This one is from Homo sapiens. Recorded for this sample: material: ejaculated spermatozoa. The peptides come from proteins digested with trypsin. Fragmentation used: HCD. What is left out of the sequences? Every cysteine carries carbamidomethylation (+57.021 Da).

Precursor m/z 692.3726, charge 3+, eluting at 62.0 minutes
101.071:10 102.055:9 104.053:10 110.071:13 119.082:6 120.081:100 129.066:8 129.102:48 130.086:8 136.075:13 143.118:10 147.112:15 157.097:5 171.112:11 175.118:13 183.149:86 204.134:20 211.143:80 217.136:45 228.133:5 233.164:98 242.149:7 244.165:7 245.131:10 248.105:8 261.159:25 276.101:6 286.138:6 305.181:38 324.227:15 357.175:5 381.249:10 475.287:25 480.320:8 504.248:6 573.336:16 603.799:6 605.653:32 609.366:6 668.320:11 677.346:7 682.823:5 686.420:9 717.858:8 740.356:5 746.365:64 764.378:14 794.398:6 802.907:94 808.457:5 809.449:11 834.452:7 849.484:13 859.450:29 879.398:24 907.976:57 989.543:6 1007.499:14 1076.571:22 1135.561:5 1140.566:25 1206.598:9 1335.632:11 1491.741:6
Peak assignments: imm Q at 101.07, imm E at 102.06, imm F at 120.08, y(1)-18 at 129.10, y(1)-17 at 130.09, int. IG-28 at 143.12, y(1) at 147.11, int. GV at 157.10, int. IG at 171.11, int. LP-28 at 183.15, y(2) at 204.13, int. LP at 211.14, a(2) at 233.16, b(2) at 261.16, int. GVE at 286.14, y(3) at 305.18, int. LPL at 324.23, int. GVEA at 357.18, int. PLIG at 381.25, y(5) at 475.29, int. PLIGV at 480.32, y(10)(2+) at 504.25, y(12)(2+) at 603.80, y(18)(3+) at 605.65, y(13)(2+) at 668.32, y(7) at 677.35, y(14)(2+) at 717.86, y(15)(2+) at 746.37, y(8) at 764.38, y(16)-17(2+) at 794.40, y(16)(2+) at 802.91, y(17)(2+) at 859.45, y(9) at 879.40, y(18)(2+) at 907.98, y(10) at 1007.50, y(11) at 1135.56, y(12) at 1206.60, y(13) at 1335.63
Call: FLPLIGVEAQKDSSDGITGK - 0.99
Mods: none
Calculated monoisotopic mass: 2074.0946 Da
Error: +0.6 ppm
Protein's organism: Homo sapiens
Order not shown by the fragments: F1-L2, S14-D15, G16-I17